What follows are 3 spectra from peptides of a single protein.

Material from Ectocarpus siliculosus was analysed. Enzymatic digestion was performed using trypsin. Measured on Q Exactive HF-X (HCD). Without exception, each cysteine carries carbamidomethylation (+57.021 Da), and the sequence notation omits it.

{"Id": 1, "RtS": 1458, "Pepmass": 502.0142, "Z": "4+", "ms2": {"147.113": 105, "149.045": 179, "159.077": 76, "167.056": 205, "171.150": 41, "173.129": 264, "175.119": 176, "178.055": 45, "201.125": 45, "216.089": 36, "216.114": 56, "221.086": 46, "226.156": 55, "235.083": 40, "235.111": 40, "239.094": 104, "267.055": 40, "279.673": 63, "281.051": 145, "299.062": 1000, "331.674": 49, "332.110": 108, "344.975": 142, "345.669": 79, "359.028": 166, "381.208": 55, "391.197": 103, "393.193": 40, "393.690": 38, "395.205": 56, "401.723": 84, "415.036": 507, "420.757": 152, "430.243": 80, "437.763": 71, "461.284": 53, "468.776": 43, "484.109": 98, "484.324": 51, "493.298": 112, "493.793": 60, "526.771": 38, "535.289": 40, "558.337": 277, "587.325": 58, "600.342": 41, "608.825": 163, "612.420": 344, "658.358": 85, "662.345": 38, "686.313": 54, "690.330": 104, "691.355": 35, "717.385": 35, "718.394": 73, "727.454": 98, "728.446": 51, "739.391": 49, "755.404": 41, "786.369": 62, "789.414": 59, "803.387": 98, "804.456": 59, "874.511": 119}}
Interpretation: SGTHLGHVFNDGPKPTGKR
Confidence in the match: 99%
Close rivals: -
Peak assignments: y1 = 175.119, y5++ = 279.673, b7++ = 345.669, b8++ = 395.205, y8++ = 420.757, y4 = 461.284, y10-NH3++ = 526.771, y10++ = 535.289, y5 = 558.337, y16+++ = 587.325, y11++ = 608.825, y12++ = 658.358, b7 = 690.330, y14++ = 755.404, b8 = 789.414

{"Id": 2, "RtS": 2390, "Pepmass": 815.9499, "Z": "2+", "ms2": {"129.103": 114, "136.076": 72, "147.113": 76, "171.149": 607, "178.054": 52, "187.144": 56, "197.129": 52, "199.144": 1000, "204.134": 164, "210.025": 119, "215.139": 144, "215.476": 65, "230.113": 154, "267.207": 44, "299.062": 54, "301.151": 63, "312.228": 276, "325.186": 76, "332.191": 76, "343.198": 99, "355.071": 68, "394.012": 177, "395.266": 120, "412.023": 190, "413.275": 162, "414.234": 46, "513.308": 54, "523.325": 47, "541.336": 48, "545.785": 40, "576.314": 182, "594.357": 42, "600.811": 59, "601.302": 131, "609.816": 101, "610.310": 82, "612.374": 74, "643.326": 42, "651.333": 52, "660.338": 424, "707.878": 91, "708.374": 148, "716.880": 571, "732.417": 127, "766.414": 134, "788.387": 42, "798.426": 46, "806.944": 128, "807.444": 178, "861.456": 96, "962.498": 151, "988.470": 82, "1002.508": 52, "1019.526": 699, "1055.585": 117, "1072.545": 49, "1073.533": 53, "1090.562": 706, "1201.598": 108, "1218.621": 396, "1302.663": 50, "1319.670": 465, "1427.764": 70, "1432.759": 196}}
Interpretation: VVLTQAGTERPFQGK
Confidence in the match: 99%
Close rivals: -
Peak assignments: y1-H2O = 129.103, y1 = 147.113, a2 = 171.149, internal LT-CO = 187.144, internal LT-H2O = 197.129, b2 = 199.144, y2 = 204.134, internal LT = 215.139, internal TQ = 230.113, internal TQA = 301.151, b3 = 312.228, internal LTQ-H2O = 325.186, y3 = 332.191, internal LTQ = 343.198, b4-H2O = 395.266, b4 = 413.275, internal LTQA = 414.234, b5-H2O = 523.325, b5 = 541.336, y10++ = 545.785, y5 = 576.314, b6-H2O = 594.357, y11-H2O++ = 600.811, y11-NH3++ = 601.302, y11++ = 609.816, b6 = 612.374, y12-H2O++ = 651.333, y12++ = 660.338, y13-H2O++ = 707.878, y13-NH3++ = 708.374, y13++ = 716.880, y6 = 732.417, y14++ = 766.414, parent-H2O++ = 806.944, parent-H2O++ isotope = 807.444, y7 = 861.456, y8 = 962.498, y9-NH3 = 1002.508, y9 = 1019.526, b10 = 1055.585, y10-H2O = 1072.545, y10-NH3 = 1073.533, y10 = 1090.562, y11-NH3 = 1201.598, y11 = 1218.621, y12 = 1319.670, b13 = 1427.764, y13 = 1432.759

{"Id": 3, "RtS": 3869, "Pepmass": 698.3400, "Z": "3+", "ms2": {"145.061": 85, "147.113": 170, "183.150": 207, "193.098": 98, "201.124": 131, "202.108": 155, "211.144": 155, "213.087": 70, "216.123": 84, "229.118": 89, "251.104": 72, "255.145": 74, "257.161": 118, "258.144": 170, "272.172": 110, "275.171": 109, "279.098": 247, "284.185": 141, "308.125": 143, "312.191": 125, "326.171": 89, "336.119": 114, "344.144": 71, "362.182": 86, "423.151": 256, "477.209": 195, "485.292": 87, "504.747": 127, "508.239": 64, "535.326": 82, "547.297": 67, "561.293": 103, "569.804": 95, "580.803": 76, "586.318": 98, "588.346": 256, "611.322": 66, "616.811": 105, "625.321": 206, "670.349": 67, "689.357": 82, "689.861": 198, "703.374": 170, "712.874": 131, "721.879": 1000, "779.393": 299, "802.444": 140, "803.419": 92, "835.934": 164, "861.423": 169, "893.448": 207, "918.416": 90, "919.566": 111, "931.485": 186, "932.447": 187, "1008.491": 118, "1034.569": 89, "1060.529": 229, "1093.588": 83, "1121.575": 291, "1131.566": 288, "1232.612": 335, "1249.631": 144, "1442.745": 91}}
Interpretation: SGYDLDPLTAEEVDARVDK
Confidence in the match: 99%
Close rivals: -
Peak assignments: b2 = 145.061, y1 = 147.113, internal PL-CO = 183.150, internal DL-CO = 201.124, internal PL = 211.144, internal DP = 213.087, internal DL = 229.118, internal YD-CO = 251.104, internal YD = 279.098, b3 = 308.125, internal PLT = 312.191, internal LDP = 326.171, internal GYD = 336.119, internal DLD = 344.144, b4 = 423.151, y5 = 588.346, y11++ = 616.811, y6 = 703.374, y13-H2O++ = 712.874, y13++ = 721.879, y14++ = 779.393, y7 = 802.444, y15++ = 835.934, y16++ = 893.448, y8 = 931.485, y9 = 1060.529, y10 = 1131.566, y11 = 1232.612, y13 = 1442.745

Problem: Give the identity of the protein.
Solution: Peptide-methionine (R)-S-oxide reductase (Esi_0075_0020, D7G6H6).

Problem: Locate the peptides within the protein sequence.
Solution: SGYDLDPLTAEEVDARVDK (90-108), VVLTQAGTERPFQGK (115-129), SGTHLGHVFNDGPKPTGKR (204-222).

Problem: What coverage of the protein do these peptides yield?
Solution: They cover 21% of the protein, 53 of its 247 residues.